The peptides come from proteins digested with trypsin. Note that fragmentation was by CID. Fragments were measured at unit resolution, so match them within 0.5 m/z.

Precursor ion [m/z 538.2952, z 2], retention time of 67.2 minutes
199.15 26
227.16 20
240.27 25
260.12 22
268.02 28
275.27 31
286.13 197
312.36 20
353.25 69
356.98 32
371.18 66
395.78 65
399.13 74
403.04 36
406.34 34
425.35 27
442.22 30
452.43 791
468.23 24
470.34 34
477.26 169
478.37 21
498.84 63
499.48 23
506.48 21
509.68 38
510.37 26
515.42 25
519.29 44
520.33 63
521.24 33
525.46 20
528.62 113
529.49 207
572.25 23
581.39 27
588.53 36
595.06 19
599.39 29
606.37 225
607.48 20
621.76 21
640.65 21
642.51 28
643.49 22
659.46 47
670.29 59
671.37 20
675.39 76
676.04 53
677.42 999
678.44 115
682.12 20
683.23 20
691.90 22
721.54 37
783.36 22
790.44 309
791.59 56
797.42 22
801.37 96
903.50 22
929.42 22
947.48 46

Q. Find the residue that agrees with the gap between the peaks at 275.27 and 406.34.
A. Difference 131.07, in line with methionine (M) (residue mass 131.04).

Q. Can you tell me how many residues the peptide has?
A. Residue count: 10.

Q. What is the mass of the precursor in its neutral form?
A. The neutral mass is 1074.576 Da, from (m/z − 1.00728) × 2.

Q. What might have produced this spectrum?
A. GDLIAEAMKK (99%)

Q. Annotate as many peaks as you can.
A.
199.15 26 ?
227.16 20 ?
240.27 25 ?
260.12 22 ?
268.02 28 ?
275.27 31 y2
286.13 197 b3
312.36 20 ?
353.25 69 ?
356.98 32 ?
371.18 66 a4
395.78 65 ?
399.13 74 b4
403.04 36 ?
406.34 34 y3
425.35 27 ?
442.22 30 a5
452.43 791 y8++
468.23 24 ?
470.34 34 b5
477.26 169 y4
478.37 21 y4 13C
498.84 63 ?
499.48 23 ?
506.48 21 ?
509.68 38 ?
510.37 26 ?
515.42 25 ?
519.29 44 ?
520.33 63 ?
521.24 33 ?
525.46 20 ?
528.62 113 ?
529.49 207 precursor-H2O++
572.25 23 ?
581.39 27 ?
588.53 36 ?
595.06 19 ?
599.39 29 b6
606.37 225 y5
607.48 20 y5 13C
621.76 21 ?
640.65 21 ?
642.51 28 ?
643.49 22 ?
659.46 47 ?
670.29 59 b7
671.37 20 b7 13C
675.39 76 ?
676.04 53 ?
677.42 999 y6
678.44 115 y6 13C
682.12 20 ?
683.23 20 ?
691.90 22 ?
721.54 37 ?
783.36 22 b8-H2O
790.44 309 y7
791.59 56 y7 13C
797.42 22 ?
801.37 96 b8
903.50 22 y8
929.42 22 b9
947.48 46 ?

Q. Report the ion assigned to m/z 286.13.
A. The ion observed at m/z 286.13 is b3. It represents the first 3 residues (GDL), charge 1+.

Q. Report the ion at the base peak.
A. The peak at m/z 677.42 is the ion y6, which here means the last 6 residues (AEAMKK), charge 1+.

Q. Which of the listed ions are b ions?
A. b3, b4, b5, b6, b7, b8 and b9.